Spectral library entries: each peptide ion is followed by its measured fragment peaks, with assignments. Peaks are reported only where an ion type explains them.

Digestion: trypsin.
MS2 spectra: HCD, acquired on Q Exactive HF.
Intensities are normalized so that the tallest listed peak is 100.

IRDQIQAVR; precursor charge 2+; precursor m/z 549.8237
101.072 28 imm. Q
112.087 24 imm. R-NH3
158.092 31 y1-NH3
175.119 100 y1
253.165 22 b2-NH3
385.220 15 b3
825.458 17 b7
829.458 30 y7
Confidence in the match: 0.99

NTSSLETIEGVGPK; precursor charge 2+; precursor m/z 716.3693
129.102 18 y1-H2O
187.143 15 internal-TI-CO
188.103 62 a2
198.087 14 b2-H2O
199.071 15 b2-NH3
215.139 17 internal-TI
216.097 100 b2
243.133 10 internal-LE
244.165 18 y2
285.118 16 b3-H2O
301.186 72 y3
372.149 19 b4-H2O
400.255 14 y4
457.277 49 y5
586.319 38 y6
699.407 25 y7
800.448 58 y8
911.484 14 y9-H2O
929.490 62 y9
1042.579 24 y10
1129.606 24 y11
1216.637 30 y12
Confidence in the match: 0.99

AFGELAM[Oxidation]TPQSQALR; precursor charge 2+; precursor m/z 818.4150
120.081 49 imm. F
175.118 25 y1
187.071 25 internal-GE
191.117 36 a2
219.112 29 b2
243.133 8 internal-EL
276.133 23 b3
300.154 26 internal-GEL
313.186 8 internal-QAL
334.139 19 internal-FGE
359.239 10 y3
371.192 9 internal-GELA
377.181 14 a4
405.175 21 b4
447.222 6 internal-FGEL
574.331 12 y5
799.440 100 y7
900.489 46 y8
983.526 33 y9-CH4SO
1047.521 21 y9
1054.562 42 y10-CH4SO
1118.559 25 y10
1167.643 13 y11-CH4SO
1231.643 7 y11
Confidence in the match: 0.99

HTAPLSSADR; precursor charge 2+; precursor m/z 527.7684
110.072 100 imm. H
112.087 6 imm. R-NH3
175.119 28 y1
211.119 5 a2
239.114 25 b2
518.763 14 parent-H2O^2
535.246 4 y5
728.359 12 y7-NH3
745.384 27 y7
816.422 24 y8
917.470 16 y9
Confidence in the match: 0.99

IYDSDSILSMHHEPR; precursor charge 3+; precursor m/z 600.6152
110.072 9 imm. H
136.076 100 imm. Y
175.119 18 y1
201.124 11 internal-SI
203.066 10 internal-DS
249.160 56 a2
272.171 74 y2
277.155 10 b2
279.097 9 internal-YD
383.204 11 y3-H2O
401.216 11 y3
405.125 14 internal-DSDS
503.746 8 y8^2
538.272 26 y4
603.807 10 y10^2
675.333 24 y5
704.837 11 y12^2
705.342 15 y12^2 M+1
762.348 14 y13^2
806.374 13 y6
893.406 42 y7
1006.490 37 y8
Confidence in the match: 0.99

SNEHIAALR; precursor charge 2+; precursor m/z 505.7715
110.072 100 imm. H
158.093 12 y1-NH3
175.119 28 y1
202.082 9 b2
430.277 24 y4
543.361 22 y5
680.421 10 y6
Confidence in the match: 0.99